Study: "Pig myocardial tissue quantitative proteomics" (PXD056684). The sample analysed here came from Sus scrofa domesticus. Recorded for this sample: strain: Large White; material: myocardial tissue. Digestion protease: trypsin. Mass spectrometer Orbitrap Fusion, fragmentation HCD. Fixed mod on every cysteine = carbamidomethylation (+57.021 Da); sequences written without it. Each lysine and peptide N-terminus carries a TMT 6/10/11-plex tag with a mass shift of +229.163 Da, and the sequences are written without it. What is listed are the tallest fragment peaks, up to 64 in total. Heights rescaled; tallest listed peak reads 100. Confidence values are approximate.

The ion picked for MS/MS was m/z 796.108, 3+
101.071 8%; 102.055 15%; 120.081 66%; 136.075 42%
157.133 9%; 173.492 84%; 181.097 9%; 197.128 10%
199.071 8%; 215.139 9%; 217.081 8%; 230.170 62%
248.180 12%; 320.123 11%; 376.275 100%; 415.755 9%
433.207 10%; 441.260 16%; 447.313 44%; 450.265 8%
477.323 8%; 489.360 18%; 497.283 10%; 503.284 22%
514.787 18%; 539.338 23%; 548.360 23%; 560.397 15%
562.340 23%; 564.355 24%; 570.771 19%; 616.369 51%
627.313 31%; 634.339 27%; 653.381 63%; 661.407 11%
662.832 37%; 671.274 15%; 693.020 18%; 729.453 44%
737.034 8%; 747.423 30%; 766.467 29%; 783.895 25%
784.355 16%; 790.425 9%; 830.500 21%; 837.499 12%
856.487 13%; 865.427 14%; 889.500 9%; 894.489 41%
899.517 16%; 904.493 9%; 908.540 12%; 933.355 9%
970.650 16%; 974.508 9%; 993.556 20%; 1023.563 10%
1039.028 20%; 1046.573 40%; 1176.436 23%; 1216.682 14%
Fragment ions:
* 376.275 = y1
* 539.338 = y2
* 653.381 = y3
* 766.467 = y4
* 837.499 = y5
* 908.540 = y6
* 1023.563 = y7
* 503.284 = b2
* 616.369 = b3
* 729.453 = b4
* 830.500 = b5
* 1046.573 = b7
* 1216.682 = b9
* 899.517 = b6-18
* 790.425 = precursor-17^3
* 320.123 = int. GFD
* 433.207 = int. LGFD
* 102.055 = imm. E
* 120.081 = imm. F
* 136.075 = imm. Y
* 230.170 = cleaved tag
Best hit: CLLLTSELGFDAAINYK, 99%
Modified residues: only the fixed ones
Share of listed intensity explained: 46%
Cleavages seen: 13 of 16
Residues whose order the peaks leave open: C1-L2, S6-E7, L8-G9